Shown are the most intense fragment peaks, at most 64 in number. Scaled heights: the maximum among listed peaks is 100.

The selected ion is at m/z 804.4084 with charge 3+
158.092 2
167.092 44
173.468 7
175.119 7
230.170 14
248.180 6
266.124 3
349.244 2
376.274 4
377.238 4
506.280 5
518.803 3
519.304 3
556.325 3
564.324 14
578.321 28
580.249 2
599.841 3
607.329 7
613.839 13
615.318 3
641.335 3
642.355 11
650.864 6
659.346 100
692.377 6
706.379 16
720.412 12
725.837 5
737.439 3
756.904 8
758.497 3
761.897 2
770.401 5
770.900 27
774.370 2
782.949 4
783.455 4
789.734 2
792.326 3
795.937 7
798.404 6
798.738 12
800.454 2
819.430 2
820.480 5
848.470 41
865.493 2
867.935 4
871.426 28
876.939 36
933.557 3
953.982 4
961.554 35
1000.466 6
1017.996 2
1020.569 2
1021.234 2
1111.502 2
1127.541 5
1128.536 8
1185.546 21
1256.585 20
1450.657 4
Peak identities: 659.346 is y_6; 848.470 is b_5; 876.939 is b_13++; 961.554 is b_6; 578.321 is b_7++; 871.426 is y_8; 770.900 is b_11++; 1185.546 is y_11; 1256.585 is y_12; 706.379 is b_10++; 230.170 is cleaved tag; 613.839 is b_8++; 798.738 is precursor-NH3+++; 720.412 is b_4; 642.355 is b_9++; 1128.536 is y_10; 175.119 is y_1; 607.329 is b_3; 1000.466 is y_9; 798.404 is precursor-H2O+++; 506.280 is b_2; 725.837 is y_13++; 820.480 is a_5; 867.935 is b_13-H2O++; 1450.657 is y_13; 377.238 is b_1; 933.557 is a_6; 266.124 is internal-H(+57.02)A; 641.335 is y_6-H2O; 761.897 is b_11-H2O++; 1017.996 is y_18++; 774.370 is y_7; 819.430 is b_12++; 1111.502 is y_10-NH3; 158.092 is y_1-NH3; 349.244 is a_1
Best candidate: (+229.16)-FETLQLH(+57.02)AGQEPDPTTNAR (90%)
Modifications: a TMT 6/10/11-plex tag on the N-terminus and carbamidomethylation on H7
Chemical formula: C101[13C]4H164N29[15N]O35
Calculated monoisotopic mass: 2410.2080 Da
Intensity explained: 76%
Protein: O-acetylhomoserine aminocarboxypropyltransferase (CTHT_0008580, G0S034)
Residues: 8-26
Organism: Chaetomium thermophilum

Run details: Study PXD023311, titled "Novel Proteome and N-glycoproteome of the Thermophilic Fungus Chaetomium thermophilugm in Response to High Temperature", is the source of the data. Sample organism: Thermochaetoides thermophila. Conditions of this sample: strain: CGMCC 3.17990; material: mycelium; medium: CCM medium; time: 3 days growth; temperature: 30, 50 and 55 °C mixed in one TMT set; fraction: 13. The proteins underwent trypsin digestion. The peptide ions were fragmented by HCD; the mass spectrometer was Q Exactive Plus.